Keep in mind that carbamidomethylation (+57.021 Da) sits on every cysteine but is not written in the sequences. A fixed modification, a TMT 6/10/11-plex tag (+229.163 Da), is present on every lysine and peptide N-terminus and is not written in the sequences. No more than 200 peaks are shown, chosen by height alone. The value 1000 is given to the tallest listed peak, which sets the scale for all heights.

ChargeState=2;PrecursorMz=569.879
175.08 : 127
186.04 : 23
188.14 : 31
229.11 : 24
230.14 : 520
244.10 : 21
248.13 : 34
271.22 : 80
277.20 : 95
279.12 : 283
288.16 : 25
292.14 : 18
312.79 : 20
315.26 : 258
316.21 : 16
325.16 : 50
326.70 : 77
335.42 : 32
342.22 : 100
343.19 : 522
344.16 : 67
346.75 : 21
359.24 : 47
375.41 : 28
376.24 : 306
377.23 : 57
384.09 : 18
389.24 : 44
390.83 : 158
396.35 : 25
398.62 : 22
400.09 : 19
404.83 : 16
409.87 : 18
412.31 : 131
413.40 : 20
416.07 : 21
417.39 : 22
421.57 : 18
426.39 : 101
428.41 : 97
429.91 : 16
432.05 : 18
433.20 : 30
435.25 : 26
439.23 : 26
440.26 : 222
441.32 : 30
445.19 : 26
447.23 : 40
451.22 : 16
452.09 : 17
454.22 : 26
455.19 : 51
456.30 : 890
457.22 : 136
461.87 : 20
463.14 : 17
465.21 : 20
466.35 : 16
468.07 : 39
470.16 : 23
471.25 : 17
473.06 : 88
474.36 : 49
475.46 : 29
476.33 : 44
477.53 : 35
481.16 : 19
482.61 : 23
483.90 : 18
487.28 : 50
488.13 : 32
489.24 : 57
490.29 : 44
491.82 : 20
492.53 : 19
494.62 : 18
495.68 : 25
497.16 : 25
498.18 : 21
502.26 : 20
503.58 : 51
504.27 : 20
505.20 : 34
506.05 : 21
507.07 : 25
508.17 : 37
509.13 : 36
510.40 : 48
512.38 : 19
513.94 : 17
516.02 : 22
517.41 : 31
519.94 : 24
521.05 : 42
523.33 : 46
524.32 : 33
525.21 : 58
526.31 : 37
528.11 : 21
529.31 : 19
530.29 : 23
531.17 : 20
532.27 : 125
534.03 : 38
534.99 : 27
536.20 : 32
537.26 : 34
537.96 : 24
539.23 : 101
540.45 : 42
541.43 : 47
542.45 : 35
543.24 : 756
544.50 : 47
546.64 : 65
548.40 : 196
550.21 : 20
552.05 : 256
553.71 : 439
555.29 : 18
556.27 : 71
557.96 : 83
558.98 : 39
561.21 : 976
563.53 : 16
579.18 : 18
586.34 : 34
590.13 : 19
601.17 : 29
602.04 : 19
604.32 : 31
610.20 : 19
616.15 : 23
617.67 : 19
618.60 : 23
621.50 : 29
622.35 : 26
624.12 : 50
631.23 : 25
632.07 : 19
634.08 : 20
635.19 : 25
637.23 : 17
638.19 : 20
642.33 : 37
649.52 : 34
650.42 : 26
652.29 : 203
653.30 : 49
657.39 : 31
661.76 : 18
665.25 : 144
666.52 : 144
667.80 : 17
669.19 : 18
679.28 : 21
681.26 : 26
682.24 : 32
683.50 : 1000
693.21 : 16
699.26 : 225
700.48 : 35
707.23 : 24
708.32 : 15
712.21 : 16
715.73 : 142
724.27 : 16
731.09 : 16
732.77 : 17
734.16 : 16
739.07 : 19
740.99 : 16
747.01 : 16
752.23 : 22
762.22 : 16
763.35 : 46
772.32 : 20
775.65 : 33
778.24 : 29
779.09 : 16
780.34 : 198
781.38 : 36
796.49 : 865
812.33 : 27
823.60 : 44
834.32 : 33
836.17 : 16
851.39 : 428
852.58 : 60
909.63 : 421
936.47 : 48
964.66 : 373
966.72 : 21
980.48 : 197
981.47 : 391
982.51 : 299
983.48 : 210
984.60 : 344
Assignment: ILPVQAIR
Confidence: very strong, 99%
Molecular formula: C50[13C]4H96N13[15N]O12
Calculated mass: 1137.7437 Da
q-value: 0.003
Protein match: 1-phosphatidylinositol 4,5-bisphosphate phosphodiesterase beta-1 (PLCB1, Q9NQ66)
Protein positions: 761-768
Organism: Homo sapiens
Peaks accounted for:
- 683.50: y6
- 561.21: parent-H2O²⁺
- 456.30: b2
- 796.49: y7
- 343.19: b1
- 851.39: b6
- 964.66: b7
- 315.26: a1
- 652.29: b4
- 780.34: b5
- 457.22: b2 M+1
- 175.08: y1
- 342.22: y3-NH3 or y6²⁺
- 428.41: a2
- 852.58: b6 M+1
- 487.28: y4
- 653.30: b4 M+1
- 359.24: y3
- 781.38: b5 M+1
- 586.34: y5
- 288.16: y2

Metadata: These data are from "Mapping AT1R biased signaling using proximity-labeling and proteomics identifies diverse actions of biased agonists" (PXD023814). Organism of origin: Homo sapiens. Doxycycline-induced AT1R-APEX cells, biotin-phenol/H2O2 labeling, TCA precipitation, streptavidin enrichment, LysC/trypsin on-bead digestion, SL-TMT labeling and pooling, Sep-Pak C18; Orbitrap Fusion / Fusion Lumos LC-MS/MS. Sample details: material: cells (streptavidin-enriched proximity-labeled proteins); genotype: doxycycline-inducible AT1R-APEX overexpression; extract: biotin-streptavidin enrichment; method: TMT multiplexed labeling, Orbitrap. The proteins had been digested by trypsin. MS/MS fragmentation: CID. MS2 resolution: low (0.5 m/z tolerance).